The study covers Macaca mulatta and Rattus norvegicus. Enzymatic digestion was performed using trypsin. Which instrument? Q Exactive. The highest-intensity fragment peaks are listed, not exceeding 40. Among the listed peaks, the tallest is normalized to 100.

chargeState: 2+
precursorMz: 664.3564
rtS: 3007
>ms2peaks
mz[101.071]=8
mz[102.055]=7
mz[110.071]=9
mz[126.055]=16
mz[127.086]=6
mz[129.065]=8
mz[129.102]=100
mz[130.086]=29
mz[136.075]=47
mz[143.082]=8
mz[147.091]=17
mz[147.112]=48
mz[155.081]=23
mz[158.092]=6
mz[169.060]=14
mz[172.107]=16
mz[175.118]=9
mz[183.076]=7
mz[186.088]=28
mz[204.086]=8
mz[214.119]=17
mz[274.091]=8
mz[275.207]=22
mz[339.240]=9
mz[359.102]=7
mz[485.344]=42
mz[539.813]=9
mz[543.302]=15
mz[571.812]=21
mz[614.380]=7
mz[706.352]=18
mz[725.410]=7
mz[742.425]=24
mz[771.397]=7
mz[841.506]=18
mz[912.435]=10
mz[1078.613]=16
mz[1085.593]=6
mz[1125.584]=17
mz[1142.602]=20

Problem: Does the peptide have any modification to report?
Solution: Yes, list oxidation on M5.

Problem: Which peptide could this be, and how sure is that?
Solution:
1) GQGPM(+15.99)VQEPLKK (prob. 0.99)

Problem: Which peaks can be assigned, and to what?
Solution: immonium Q (101.071) | immonium E (102.055) | int GP-28 (127.086) | y1-18 (129.102) | y1-17 (130.086) | y1 (147.112) | int GP (155.081) | a2 (158.092) | b2-17 (169.060) | b2 (186.088) | y2 (275.207) | int PLK (339.240) | y4 (485.344) | y10-64(2+) (539.813) | y9(2+) (543.302) | y10(2+) (571.812) | y5 (614.380) | y6-17 (725.410) | y7 (841.506) | y10-64 (1078.613) | y9 (1085.593) | y10-17 (1125.584) | y10 (1142.602)

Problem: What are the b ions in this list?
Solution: b2.

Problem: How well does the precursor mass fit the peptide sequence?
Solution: The calculated m/z comes out at 664.3556, for an error of +1.3 ppm.